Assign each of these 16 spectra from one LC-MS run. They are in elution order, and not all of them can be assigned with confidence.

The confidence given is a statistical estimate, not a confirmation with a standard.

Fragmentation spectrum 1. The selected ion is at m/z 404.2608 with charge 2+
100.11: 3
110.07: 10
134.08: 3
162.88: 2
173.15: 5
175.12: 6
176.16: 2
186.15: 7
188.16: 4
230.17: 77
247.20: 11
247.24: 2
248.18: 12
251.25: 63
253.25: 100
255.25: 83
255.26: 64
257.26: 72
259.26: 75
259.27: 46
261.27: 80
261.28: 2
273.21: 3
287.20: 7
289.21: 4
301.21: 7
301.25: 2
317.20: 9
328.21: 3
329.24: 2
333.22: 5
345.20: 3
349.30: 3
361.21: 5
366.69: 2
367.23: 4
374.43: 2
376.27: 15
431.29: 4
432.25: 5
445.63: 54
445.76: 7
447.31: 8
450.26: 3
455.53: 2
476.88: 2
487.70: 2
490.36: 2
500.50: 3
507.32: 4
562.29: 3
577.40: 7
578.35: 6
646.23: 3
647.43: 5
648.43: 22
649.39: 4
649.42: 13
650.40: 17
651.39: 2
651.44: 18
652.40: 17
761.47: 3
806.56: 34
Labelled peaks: no assignments
Call: unknown
Neutral mass: 806.507 Da

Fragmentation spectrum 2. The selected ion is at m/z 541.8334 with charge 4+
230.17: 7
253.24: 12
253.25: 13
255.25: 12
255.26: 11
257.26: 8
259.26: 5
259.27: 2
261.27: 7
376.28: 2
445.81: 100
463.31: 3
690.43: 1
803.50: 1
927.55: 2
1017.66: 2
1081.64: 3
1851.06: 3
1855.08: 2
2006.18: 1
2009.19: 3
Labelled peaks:
y1 376.28
y2 463.31
y4 690.43
b3 803.50
cleaved tag 230.17
Call: [TMT6plex]-K[TMT6plex]SEAEK[TMT6plex]NNLSK[TMT6plex]
How sure: strong
Monoisotopic mass: 2163.3035 Da; Cleavages seen: 4 of 10; Neutral mass: 2163.304 Da; Residues whose order the peaks leave open: K1-E3, A4-N7, N8-L9

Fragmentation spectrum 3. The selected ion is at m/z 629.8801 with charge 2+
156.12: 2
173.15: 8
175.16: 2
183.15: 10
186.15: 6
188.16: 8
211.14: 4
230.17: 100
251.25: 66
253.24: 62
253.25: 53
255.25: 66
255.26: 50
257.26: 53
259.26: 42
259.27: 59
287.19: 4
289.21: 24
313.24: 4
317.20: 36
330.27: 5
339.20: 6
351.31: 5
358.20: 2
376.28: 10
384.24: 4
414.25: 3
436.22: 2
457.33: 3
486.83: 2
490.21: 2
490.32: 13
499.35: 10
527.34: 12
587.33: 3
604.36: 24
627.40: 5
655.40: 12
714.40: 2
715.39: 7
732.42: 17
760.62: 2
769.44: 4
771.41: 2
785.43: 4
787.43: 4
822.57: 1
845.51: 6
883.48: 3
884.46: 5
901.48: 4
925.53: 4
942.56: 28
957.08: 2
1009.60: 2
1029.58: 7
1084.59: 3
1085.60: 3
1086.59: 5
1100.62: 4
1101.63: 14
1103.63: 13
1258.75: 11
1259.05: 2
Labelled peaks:
y1 376.28
y2 490.32
y3 604.36
y4 732.42
y5 845.51
y6 942.56
b1 317.20
b2 414.25
b3 527.34
b4 655.40
b5 769.44
b6 883.48
y3-NH3 587.33
y4-NH3 715.39
y4-NH3(2+) 358.20
y6-NH3 925.53
a1 289.21
a3 499.35
a4 627.40
prec 1258.75
int. PLQ 339.20
cleaved tag 230.17
Call: [TMT6plex]-SPLQNNK[TMT6plex]
How sure: strong
Monoisotopic mass: 1257.7447 Da; Cleavages seen: 6 of 6; Neutral mass: 1257.746 Da; Residues whose order the peaks leave open: none

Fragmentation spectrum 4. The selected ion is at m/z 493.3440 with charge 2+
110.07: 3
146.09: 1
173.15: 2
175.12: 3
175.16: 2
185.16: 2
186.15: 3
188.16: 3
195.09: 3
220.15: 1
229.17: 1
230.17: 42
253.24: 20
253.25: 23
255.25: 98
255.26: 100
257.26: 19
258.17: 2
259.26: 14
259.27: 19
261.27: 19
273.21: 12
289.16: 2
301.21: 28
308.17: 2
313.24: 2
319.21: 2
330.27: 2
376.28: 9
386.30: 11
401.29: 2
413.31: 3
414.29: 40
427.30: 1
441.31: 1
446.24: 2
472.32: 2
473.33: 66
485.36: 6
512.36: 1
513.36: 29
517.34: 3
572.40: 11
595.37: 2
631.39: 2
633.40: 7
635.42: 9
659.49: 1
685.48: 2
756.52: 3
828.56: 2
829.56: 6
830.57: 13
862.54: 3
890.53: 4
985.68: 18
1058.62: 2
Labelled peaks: no assignments
Call: no confident match
Neutral mass: 984.673 Da

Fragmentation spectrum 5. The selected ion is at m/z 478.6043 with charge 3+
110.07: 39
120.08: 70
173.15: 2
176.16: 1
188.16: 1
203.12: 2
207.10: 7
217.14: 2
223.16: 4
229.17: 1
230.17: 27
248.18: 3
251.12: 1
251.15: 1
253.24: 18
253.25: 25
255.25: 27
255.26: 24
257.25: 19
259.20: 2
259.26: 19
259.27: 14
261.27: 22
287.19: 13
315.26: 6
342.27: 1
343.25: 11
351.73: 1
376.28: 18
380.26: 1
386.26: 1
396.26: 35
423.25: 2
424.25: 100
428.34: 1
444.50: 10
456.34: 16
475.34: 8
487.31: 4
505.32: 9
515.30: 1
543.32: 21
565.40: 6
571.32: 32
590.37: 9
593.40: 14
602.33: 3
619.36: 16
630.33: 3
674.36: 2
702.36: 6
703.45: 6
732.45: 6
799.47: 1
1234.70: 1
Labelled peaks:
y1 376.28
y2 505.32
y3 619.36
y4 732.45
b1 287.19
b2 424.25
b3 571.32
b4 702.36
y2-H2O 487.31
y3-NH3 602.33
y5-H2O(2+) 423.25
a1 259.20
a2 396.26
a3 543.32
a4 674.36
imm H 110.07
imm F 120.08
cleaved tag 230.17
Call: [TMT6plex]-GHFMLNEK[TMT6plex]
How sure: very strong
Monoisotopic mass: 1432.7903 Da; Cleavages seen: 7 of 7; Neutral mass: 1432.791 Da; Residues whose order the peaks leave open: none

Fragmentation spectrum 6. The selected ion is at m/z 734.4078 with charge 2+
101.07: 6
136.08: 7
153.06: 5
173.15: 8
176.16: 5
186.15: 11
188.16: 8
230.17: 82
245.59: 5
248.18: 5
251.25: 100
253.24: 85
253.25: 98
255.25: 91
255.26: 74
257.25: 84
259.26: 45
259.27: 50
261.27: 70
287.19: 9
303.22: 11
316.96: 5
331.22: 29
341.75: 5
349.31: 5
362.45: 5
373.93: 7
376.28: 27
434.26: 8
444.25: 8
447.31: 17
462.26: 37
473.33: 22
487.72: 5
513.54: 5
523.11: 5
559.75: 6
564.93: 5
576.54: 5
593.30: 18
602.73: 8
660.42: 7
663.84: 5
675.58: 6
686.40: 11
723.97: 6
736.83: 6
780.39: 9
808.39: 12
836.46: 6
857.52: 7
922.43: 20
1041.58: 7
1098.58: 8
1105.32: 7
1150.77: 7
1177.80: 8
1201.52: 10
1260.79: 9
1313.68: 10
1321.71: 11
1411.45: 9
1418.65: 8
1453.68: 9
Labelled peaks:
y1 376.28
y2 447.31
y4 660.42
b1 331.22
b2 462.26
b3 593.30
b5 808.39
b6 922.43
b2-H2O 444.25
a1 303.22
a2 434.26
a5 780.39
imm Q 101.07
cleaved tag 230.17
Call: [TMT6plex]-TMMSQNVAK[TMT6plex]
How sure: strong
Monoisotopic mass: 1466.7991 Da; Cleavages seen: 7 of 8; Neutral mass: 1466.801 Da; Residues whose order the peaks leave open: S4-Q5

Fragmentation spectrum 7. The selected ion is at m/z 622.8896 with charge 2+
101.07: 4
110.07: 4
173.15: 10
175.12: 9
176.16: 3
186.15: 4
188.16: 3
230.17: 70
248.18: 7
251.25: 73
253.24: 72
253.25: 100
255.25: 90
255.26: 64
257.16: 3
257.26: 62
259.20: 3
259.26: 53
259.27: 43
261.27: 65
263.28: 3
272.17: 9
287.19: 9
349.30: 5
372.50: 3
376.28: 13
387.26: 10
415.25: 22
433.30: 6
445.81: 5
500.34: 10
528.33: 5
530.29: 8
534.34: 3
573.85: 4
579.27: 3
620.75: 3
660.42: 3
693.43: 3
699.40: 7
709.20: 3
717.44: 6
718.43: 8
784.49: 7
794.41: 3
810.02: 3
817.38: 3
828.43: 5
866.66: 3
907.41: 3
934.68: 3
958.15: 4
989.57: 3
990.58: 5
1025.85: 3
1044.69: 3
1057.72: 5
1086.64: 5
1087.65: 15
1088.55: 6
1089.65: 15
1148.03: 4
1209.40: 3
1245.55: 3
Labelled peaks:
y1 376.28
y2 433.30
y5 660.42
y6 717.44
b1 287.19
b2 415.25
b3 528.33
b6 699.40
a1 259.20
a2 387.26
a3 500.34
imm Q 101.07
cleaved tag 230.17
Call: [TMT6plex]-GQIGGGLGK[TMT6plex]
How sure: strong
Monoisotopic mass: 1243.7654 Da; Cleavages seen: 7 of 8; Neutral mass: 1243.765 Da; Residues whose order the peaks leave open: none

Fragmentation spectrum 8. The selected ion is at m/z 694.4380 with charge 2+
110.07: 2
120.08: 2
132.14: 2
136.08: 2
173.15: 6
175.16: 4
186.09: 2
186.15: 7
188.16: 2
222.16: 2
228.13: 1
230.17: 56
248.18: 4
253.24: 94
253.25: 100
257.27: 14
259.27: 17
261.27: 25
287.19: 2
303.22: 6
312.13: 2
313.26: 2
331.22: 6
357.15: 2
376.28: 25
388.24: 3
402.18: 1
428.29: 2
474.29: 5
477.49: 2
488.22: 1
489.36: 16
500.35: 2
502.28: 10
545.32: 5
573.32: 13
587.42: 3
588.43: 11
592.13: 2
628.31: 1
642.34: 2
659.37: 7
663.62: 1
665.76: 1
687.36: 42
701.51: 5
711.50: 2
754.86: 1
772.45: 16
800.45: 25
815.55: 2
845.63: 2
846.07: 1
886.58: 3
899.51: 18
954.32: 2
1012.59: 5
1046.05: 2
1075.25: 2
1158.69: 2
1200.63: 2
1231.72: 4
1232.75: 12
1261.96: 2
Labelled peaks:
y1 376.28
y2 489.36
y3 588.43
y4 701.51
y6 815.55
b3 573.32
b5 687.36
b6 800.45
b7 899.51
b8 1012.59
a3 545.32
a5 659.37
a6 772.45
int. GGL 228.13
cleaved tag 230.17
Call: [TMT6plex]-QTNGGLVIK[TMT6plex]
How sure: weak
Neutral mass: 1386.861 Da

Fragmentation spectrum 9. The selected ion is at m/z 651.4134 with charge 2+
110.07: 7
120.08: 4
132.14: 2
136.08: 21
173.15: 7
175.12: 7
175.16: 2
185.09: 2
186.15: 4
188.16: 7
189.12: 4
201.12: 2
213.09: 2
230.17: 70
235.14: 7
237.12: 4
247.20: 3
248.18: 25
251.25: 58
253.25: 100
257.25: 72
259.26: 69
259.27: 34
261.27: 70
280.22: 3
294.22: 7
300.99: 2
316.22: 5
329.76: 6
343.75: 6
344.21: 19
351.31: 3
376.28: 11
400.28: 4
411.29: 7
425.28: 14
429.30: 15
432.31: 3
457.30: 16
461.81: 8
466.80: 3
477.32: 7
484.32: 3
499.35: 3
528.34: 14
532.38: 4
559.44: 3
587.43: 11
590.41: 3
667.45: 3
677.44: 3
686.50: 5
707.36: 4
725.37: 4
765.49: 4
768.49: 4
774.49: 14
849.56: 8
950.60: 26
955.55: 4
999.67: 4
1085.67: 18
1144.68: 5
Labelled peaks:
y1 376.28
y2 477.32
y3 590.41
y4 677.44
y5 774.49
b1 344.21
b2 457.30
b3 528.34
a1 316.22
a2 429.30
cleaved tag 230.17
Call: [TMT6plex]-NLAPSITK[TMT6plex]
How sure: strong
Monoisotopic mass: 1300.8120 Da; Cleavages seen: 7 of 7; Neutral mass: 1300.812 Da; Residues whose order the peaks leave open: none

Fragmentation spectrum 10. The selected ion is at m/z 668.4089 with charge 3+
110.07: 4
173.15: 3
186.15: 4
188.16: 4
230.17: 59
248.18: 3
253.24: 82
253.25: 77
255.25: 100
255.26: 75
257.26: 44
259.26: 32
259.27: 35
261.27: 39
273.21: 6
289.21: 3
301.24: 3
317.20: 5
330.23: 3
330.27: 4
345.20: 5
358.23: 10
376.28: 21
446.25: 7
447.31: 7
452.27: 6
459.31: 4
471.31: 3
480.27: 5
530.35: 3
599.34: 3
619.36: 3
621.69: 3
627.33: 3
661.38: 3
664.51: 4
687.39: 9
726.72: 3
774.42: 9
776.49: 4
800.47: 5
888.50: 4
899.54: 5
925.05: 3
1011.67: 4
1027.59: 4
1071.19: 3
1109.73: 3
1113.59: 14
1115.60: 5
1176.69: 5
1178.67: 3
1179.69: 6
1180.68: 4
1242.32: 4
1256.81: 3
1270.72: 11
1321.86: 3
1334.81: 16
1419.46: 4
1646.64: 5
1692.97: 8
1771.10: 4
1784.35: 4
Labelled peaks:
y1 376.28
y3 619.36
b1 358.23
b2 471.31
b4 687.39
b5 800.47
b6 899.54
b7 1027.59
a1 330.23
a3 530.35
cleaved tag 230.17
Call: [TMT6plex]-QLSEIVQK[TMT6plex]QDK[TMT6plex]
How sure: strong
Monoisotopic mass: 2002.2031 Da; Cleavages seen: 8 of 10; Neutral mass: 2002.205 Da; Residues whose order the peaks leave open: S3-E4, Q9-D10

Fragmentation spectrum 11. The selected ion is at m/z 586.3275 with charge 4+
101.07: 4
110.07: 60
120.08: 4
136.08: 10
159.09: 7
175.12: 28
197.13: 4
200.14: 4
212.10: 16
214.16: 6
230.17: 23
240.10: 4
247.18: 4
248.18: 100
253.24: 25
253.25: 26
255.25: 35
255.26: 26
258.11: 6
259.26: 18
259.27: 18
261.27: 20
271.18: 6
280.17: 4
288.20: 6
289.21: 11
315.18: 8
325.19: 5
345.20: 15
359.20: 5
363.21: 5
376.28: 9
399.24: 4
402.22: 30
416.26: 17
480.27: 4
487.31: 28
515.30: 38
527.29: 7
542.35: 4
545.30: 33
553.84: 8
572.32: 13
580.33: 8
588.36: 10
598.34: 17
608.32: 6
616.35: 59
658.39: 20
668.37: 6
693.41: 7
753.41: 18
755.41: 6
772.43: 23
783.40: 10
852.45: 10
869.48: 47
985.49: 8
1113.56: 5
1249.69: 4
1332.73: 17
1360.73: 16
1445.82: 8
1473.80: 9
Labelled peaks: no assignments
Call: unassigned
Neutral mass: 2341.281 Da

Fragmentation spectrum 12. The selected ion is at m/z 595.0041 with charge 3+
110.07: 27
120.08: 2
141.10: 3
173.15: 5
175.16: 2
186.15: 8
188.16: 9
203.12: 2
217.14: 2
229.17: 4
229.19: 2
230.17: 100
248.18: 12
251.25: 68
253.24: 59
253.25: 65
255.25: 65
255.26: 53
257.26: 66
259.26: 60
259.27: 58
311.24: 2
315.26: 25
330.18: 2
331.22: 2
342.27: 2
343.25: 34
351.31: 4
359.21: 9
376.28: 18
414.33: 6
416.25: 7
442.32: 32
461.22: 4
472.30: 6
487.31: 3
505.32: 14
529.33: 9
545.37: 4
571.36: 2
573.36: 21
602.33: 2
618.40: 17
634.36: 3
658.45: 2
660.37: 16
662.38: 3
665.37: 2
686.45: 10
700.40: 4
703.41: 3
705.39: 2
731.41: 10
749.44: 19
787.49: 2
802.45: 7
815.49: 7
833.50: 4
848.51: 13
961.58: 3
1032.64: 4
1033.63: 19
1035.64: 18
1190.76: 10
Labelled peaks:
y1 376.28
y2 505.32
y3 634.36
y4 705.39
y5 802.45
b1 416.25
b2 529.33
b3 660.37
b4 731.41
y2-H2O 487.31
a4 703.41
imm H 110.07
cleaved tag 230.17
Call: [TMT6plex]-WIMAHLPAEEK[TMT6plex]
How sure: strong
Monoisotopic mass: 1781.9904 Da; Cleavages seen: 9 of 10; Neutral mass: 1781.990 Da; Residues whose order the peaks leave open: H5-L6

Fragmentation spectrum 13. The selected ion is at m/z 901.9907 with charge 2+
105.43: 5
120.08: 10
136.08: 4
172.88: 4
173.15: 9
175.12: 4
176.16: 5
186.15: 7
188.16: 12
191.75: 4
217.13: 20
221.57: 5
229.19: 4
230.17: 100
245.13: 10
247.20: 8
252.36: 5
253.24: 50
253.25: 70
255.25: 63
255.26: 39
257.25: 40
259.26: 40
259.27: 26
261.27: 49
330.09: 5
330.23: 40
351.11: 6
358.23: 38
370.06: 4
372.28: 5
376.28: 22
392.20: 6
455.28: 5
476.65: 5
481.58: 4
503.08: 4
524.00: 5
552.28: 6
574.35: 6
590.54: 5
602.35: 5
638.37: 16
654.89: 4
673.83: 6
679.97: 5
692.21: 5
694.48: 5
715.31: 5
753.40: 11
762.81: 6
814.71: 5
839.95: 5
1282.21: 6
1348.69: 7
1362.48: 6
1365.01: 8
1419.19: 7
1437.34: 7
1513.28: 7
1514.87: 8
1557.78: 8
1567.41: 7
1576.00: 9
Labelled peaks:
y1 376.28
y3 638.37
y4 753.40
y9 1348.69
b1 358.23
b2 455.28
b3 602.35
a1 330.23
a3 574.35
imm F 120.08
cleaved tag 230.17
Call: [TMT6plex]-QPFFSTIDFDK[TMT6plex]
How sure: weak
Neutral mass: 1801.967 Da

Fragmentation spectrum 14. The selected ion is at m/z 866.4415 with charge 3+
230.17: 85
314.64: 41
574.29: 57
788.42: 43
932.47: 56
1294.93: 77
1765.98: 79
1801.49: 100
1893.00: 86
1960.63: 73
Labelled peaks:
y5 574.29
y9 932.47
b5 788.42
cleaved tag 230.17
Call: [TMT6plex]-EAMLNASVDSLSAFGSTLPSSQR
How sure: weak
Neutral mass: 2596.303 Da

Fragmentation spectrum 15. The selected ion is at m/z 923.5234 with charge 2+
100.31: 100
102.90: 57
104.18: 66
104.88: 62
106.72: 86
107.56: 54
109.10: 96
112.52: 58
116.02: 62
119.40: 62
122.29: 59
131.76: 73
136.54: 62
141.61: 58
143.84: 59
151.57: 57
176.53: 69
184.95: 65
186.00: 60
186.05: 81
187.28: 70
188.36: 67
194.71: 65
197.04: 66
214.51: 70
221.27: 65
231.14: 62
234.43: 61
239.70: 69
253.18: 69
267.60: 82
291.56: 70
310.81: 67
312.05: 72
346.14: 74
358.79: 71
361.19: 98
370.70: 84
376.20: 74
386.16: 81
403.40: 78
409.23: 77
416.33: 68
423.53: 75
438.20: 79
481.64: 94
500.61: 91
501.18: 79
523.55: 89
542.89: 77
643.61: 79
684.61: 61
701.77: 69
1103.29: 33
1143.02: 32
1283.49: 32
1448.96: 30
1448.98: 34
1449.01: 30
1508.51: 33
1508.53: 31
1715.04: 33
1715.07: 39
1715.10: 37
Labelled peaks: no assignments
Call: unknown
Neutral mass: 1845.032 Da

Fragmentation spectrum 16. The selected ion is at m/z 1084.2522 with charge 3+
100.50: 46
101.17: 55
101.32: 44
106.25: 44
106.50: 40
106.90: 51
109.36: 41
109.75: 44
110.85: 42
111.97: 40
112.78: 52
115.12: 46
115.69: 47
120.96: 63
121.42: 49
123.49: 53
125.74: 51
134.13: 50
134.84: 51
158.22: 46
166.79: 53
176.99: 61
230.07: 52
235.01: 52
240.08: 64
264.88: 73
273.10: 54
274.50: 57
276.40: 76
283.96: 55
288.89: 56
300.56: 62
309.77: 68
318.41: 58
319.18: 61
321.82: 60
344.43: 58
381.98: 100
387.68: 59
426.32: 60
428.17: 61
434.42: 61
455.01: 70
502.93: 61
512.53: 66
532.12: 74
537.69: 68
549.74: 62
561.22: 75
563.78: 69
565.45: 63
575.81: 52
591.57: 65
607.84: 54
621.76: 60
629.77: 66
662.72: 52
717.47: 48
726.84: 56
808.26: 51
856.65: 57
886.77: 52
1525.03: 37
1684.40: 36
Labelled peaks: no assignments
Call: unassigned
Neutral mass: 3249.735 Da

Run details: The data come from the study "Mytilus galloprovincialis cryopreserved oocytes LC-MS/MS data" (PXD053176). This one is from Mytilus galloprovincialis. Protein extraction, acetone precipitation, TCEP reduction, iodoacetamide alkylation, trypsin digestion, TMT10plex labelling, multiplexing and pre-fractionation into 8 fractions; LC-ESI-MS/MS on an LTQ Orbitrap Elite. Digestion enzyme: trypsin. Instrument for these spectra: LTQ Orbitrap Elite.